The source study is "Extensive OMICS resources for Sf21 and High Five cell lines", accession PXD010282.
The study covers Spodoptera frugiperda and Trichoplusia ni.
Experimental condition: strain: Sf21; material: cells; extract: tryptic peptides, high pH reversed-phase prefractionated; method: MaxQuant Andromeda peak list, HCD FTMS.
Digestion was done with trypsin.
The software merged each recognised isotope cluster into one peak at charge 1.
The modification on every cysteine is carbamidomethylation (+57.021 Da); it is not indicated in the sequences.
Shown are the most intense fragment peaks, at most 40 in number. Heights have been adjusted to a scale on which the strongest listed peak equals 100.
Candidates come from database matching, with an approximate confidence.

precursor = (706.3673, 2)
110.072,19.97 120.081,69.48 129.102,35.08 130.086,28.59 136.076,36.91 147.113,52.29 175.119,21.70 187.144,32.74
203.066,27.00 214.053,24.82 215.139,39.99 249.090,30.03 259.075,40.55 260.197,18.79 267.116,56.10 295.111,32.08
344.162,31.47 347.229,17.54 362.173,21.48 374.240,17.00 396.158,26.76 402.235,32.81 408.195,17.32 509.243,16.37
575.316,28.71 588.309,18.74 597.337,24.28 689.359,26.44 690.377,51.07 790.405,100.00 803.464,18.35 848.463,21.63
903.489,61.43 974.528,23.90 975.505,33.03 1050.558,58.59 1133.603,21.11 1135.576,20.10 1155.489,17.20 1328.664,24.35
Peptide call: LTM[+15.9949]FLTNSNNIK
Probability correct: 99%
Other possibilities: nothing close
Chemical formula: C61H102N16O20S | Calculated monoisotopic mass: 1410.7177 Da | Share of listed intensity explained: 62% | Bonds covered: 9 of 11 | Protein: Lysine--tRNA ligase (LOC118273186, A0A9R0DRR1)
Interpreted peaks: y1 (147.113) | y2 (260.197) | y3 (374.240) | y5 (575.316) | y6 (689.359) | y7 (790.405) | y8 (903.489) | y9 (1050.558) | b2 (215.139) | b3 (362.173) | b4 (509.243) | y1-H2O (129.102) | y1-NH3 (130.086) | b3-H2O (344.162) | a2 (187.144) | internal TM[+15.9949] (249.090) | internal M[+15.9949]F-CO (267.116) | internal M[+15.9949]F (295.111) | internal TM[+15.9949]F (396.158) | internal M[+15.9949]FL (408.195) | imm(F) (120.081)